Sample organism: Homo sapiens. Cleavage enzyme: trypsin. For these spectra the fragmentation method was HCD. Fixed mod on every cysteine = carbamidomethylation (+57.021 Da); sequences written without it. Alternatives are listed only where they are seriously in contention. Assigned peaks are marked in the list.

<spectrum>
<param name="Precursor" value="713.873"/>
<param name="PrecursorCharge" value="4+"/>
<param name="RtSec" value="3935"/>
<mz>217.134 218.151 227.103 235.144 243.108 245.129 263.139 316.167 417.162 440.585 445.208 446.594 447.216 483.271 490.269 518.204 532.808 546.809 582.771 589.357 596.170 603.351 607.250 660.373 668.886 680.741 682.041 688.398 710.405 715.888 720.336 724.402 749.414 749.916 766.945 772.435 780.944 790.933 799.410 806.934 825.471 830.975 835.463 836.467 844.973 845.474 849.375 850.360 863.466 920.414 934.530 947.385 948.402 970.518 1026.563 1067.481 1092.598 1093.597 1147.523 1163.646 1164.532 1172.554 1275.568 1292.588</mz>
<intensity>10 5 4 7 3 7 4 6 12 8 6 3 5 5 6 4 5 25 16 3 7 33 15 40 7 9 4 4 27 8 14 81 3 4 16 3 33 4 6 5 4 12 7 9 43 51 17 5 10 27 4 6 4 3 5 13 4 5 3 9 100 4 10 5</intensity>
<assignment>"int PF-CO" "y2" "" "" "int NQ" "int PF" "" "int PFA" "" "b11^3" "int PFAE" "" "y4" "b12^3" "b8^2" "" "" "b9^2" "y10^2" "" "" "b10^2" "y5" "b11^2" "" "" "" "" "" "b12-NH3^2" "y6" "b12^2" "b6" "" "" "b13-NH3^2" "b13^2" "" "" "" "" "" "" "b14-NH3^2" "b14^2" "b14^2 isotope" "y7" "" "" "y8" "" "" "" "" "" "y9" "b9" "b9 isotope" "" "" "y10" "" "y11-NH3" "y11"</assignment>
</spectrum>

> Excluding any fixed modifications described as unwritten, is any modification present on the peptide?
Modifications to report: none.

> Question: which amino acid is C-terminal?
That is lysine (K).

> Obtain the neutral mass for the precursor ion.
That works out to 2851.463 Da: (m/z − 1.00728) × 4.

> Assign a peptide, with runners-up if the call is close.
AREHVRMVIINQLQPFAEICNDAK (confidence 0.99)

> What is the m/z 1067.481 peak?
The peak at m/z 1067.481 is y9: the last 9 residues (FAEICNDAK), charge 1+.